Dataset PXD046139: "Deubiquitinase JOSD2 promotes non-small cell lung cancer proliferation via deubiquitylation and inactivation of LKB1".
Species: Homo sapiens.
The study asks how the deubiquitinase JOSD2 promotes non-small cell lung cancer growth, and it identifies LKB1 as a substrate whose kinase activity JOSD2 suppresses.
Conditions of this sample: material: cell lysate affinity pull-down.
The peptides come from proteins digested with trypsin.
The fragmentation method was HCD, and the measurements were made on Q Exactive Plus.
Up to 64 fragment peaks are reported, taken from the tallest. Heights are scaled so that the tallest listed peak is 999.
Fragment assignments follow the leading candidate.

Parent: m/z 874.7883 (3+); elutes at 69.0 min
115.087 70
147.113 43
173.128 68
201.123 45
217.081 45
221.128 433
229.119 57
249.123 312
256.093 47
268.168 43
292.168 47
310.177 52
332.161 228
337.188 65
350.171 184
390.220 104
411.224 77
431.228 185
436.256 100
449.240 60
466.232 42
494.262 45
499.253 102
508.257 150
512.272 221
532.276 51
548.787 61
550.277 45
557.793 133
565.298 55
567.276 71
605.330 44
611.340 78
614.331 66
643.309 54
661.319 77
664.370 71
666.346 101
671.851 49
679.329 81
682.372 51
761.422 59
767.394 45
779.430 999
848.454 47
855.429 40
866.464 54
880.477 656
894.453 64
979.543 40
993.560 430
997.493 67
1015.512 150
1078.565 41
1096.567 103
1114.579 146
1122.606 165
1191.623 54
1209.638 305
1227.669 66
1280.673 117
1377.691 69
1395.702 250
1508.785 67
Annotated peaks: nothing assigned
Hits: unidentified
Neutral mass: 2621.343 Da